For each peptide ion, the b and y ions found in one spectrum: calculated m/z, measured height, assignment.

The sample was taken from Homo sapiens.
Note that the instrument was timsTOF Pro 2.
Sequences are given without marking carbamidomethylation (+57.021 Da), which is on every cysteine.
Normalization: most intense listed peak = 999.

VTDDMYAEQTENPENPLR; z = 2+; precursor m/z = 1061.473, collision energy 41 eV
499.299, Intensität 999 (y4+) / 1623.648, Intensität 834 (b14+) / 1326.628, Intensität 730 (y11+) / 1397.553, Intensität 712 (b12+) / 725.394, Intensität 660 (y6+) / 925.361, Intensität 643 (b8+) / 1691.769, Intensität 521 (y14+) / 1053.419, Intensität 504 (b9+) / 839.437, Intensität 495 (y7+) / 385.256, Intensität 365 (y3+) /
968.480, Intensität 356 (y8+) / 725.281, Intensität 348 (b6+) / 1283.510, Intensität 304 (b11+) / 1397.666, Intensität 304 (y12+) / 796.318, Intensität 226 (b7+) / 562.218, Intensität 217 (b5+) / 1154.467, Intensität 200 (b10+) / 1197.586, Intensität 191 (y10+) / 1069.527, Intensität 182 (y9+) / 1560.729, Intensität 96 (y13+) /
1494.605, Intensität 87 (b13+)

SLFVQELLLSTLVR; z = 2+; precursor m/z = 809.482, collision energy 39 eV
575.351, Intensität 999 (y5+) / 447.260, Intensität 461 (b4+) / 801.519, Intensität 441 (y7+) / 387.271, Intensität 369 (y3+) / 348.192, Intensität 354 (b3+) / 688.435, Intensität 340 (y6+) / 914.603, Intensität 340 (y8+) / 488.319, Intensität 330 (y4+) / 930.529, Intensität 296 (b8+) / 1043.646, Intensität 291 (y9+) /
1130.646, Intensität 291 (b10+) / 704.361, Intensität 271 (b6+) / 1270.773, Intensität 218 (y11+) / 817.445, Intensität 213 (b7+) / 1043.614, Intensität 213 (b9+) / 1171.704, Intensität 199 (y10+) / 575.319, Intensität 155 (b5+)

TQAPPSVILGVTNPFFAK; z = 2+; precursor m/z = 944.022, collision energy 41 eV
794.441, Intensität 999 (b8+) / 495.256, Intensität 657 (b5+) / 301.151, Intensität 545 (b3+) / 723.382, Intensität 539 (y6+) / 1093.604, Intensität 513 (y10+) / 230.114, Intensität 427 (b2+) / 980.520, Intensität 414 (y9+) / 365.218, Intensität 394 (y3+) / 964.546, Intensität 361 (b10+) / 1206.688, Intensität 342 (y11+) /
681.357, Intensität 329 (b7+) / 923.499, Intensität 296 (y8+) / 907.525, Intensität 276 (b9+) / 609.340, Intensität 263 (y5+) / 398.203, Intensität 223 (b4+) / 582.288, Intensität 171 (b6+) / 824.430, Intensität 151 (y7+) / 1586.894, Intensität 151 (y15+) / 1063.615, Intensität 118 (b11+)

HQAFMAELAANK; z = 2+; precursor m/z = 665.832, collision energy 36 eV
686.308, Intensität 999 (b6+) / 266.125, Intensität 912 (b2+) / 261.156, Intensität 771 (y2+) / 332.193, Intensität 554 (y3+) / 516.314, Intensität 489 (y5+) / 1065.540, Intensität 445 (y10+) / 1193.598, Intensität 315 (y11+) / 928.435, Intensität 217 (b8+) / 1070.509, Intensität 141 (b10+) / 815.350, Intensität 109 (b7+) /
645.357, Intensität 98 (y6+) / 999.472, Intensität 98 (b9+)

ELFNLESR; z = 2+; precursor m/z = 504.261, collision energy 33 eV
765.389, Intensität 999 (y6+) / 504.278, Intensität 915 (y4+) / 618.321, Intensität 652 (y5+) / 504.245, Intensität 407 (b4+) / 262.151, Intensität 353 (y2+) / 391.194, Intensität 269 (y3+) / 833.404, Intensität 155 (b7+) / 878.473, Intensität 126 (y7+)

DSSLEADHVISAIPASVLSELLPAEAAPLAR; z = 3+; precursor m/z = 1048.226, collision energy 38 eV
895.500, Intensität 999 (y9+) / 448.253, Intensität 767 (y9++) / 1008.584, Intensität 558 (y10+) / 1068.047, Intensität 534 (b21++) / 1124.589, Intensität 472 (b22++) / 798.447, Intensität 457 (y8+) / 1011.505, Intensität 418 (b20++) / 1484.779, Intensität 387 (b30++) / 1067.500, Intensität 380 (b10+) / 1154.532, Intensität 356 (b11+) /
1250.710, Intensität 318 (y12+) / 1337.742, Intensität 318 (y13+) / 561.338, Intensität 279 (y11++) / 598.367, Intensität 232 (y6+) / 1338.654, Intensität 201 (b13+) / 527.330, Intensität 186 (y5+) / 1450.826, Intensität 170 (y14+) / 1121.668, Intensität 70 (y11+) / 1225.570, Intensität 70 (b12+)

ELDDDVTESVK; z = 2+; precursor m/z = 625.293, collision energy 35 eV
892.426, Intensität 999 (y8+) / 1007.453, Intensität 988 (y9+) / 563.304, Intensität 723 (y5+) / 777.399, Intensität 701 (y7+) / 333.213, Intensität 680 (y3+) / 462.256, Intensität 584 (y4+) / 662.372, Intensität 553 (y6+) / 1120.537, Intensität 96 (y10+)

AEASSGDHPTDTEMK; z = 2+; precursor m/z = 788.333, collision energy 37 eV
821.371, Intensität 999 (y7+) / 958.430, Intensität 844 (y8+) / 508.244, Intensität 743 (y4+) / 1375.579, Intensität 720 (y13+) / 618.237, Intensität 565 (b7+) / 446.188, Intensität 542 (b5+) / 755.295, Intensität 503 (b8+) / 359.156, Intensität 403 (b4+) / 278.153, Intensität 356 (y2+) / 1169.471, Intensität 349 (b12+) /
272.124, Intensität 341 (b3+) / 1429.554, Intensität 310 (b14+) / 1304.542, Intensität 294 (y12+) / 852.348, Intensität 256 (b9+) / 1068.423, Intensität 232 (b11+) / 623.271, Intensität 186 (y5+) / 503.210, Intensität 170 (b6+) / 1298.513, Intensität 155 (b13+) / 1217.510, Intensität 147 (y11+) / 953.396, Intensität 93 (b10+) /
1130.478, Intensität 93 (y10+) / 1073.457, Intensität 77 (y9+)

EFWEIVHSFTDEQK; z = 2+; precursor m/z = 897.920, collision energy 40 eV
991.448, Intensität 999 (y8+) / 1203.600, Intensität 966 (y10+) / 804.393, Intensität 944 (b6+) / 705.324, Intensität 626 (b5+) / 592.240, Intensität 428 (b4+) / 1090.516, Intensität 428 (y9+) / 941.452, Intensität 362 (b7+) / 767.357, Intensität 274 (y6+) / 1028.484, Intensität 263 (b8+) / 854.389, Intensität 241 (y7+) /
1332.643, Intensität 132 (y11+) / 1520.669, Intensität 99 (b12+)

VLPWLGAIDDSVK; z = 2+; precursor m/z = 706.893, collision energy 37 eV
804.410, Intensität 999 (y8+) / 917.494, Intensität 879 (y9+) / 563.267, Intensität 584 (y5+) / 747.388, Intensität 528 (y7+) / 246.181, Intensität 506 (y2+) / 676.351, Intensität 443 (y6+) / 1200.626, Intensität 359 (y11+) / 496.292, Intensität 331 (b4+) / 448.240, Intensität 317 (y4+) / 333.213, Intensität 310 (y3+) /
1103.573, Intensität 155 (y10+)

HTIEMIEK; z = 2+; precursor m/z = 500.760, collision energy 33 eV
481.241, Intensität 999 (b4+) / 239.114, Intensität 870 (b2+) / 520.280, Intensität 709 (y4+) / 854.408, Intensität 653 (b7+) / 276.155, Intensität 556 (y2+) / 612.281, Intensität 532 (b5+) / 863.454, Intensität 524 (y7+) / 725.365, Intensität 491 (b6+) / 352.198, Intensität 475 (b3+) / 389.239, Intensität 411 (y3+) /
762.407, Intensität 298 (y6+)

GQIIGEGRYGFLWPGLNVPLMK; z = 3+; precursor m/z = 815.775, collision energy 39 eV
968.560, Intensität 999 (y9+) / 488.290, Intensität 860 (y4+) / 577.823, Intensität 841 (y10++) / 817.942, Intensität 821 (y14++) / 871.507, Intensität 613 (y8+) / 484.784, Intensität 495 (y9++) / 701.401, Intensität 386 (y6+) / 1154.639, Intensität 376 (y10+)

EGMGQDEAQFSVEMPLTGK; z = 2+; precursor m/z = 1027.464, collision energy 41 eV
515.319, Intensität 999 (y5+) / 1307.666, Intensität 855 (y12+) / 646.359, Intensität 833 (y6+) / 775.402, Intensität 777 (y7+) / 1436.709, Intensität 644 (y13+) / 418.266, Intensität 621 (y4+) / 503.192, Intensität 555 (b5+) / 946.357, Intensität 555 (b9+) / 1108.571, Intensität 500 (y10+) / 818.299, Intensität 488 (b8+) /
874.470, Intensität 455 (y8+) / 1236.629, Intensität 344 (y11+) / 1551.736, Intensität 266 (y14+) / 1093.426, Intensität 233 (b10+)

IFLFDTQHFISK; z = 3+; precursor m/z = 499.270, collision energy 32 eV
347.229, Intensität 999 (y3+) / 759.415, Intensität 864 (y6+) / 234.145, Intensität 797 (y2+) / 488.248, Intensität 763 (y8++) / 494.297, Intensität 685 (y4+) / 975.489, Intensität 640 (y8+) / 1122.558, Intensität 483 (y9+) / 261.160, Intensität 393 (b2+) / 860.462, Intensität 236 (y7+) / 1002.504, Intensität 202 (b8+) /
631.356, Intensität 123 (y5+) / 1235.642, Intensität 101 (y10+)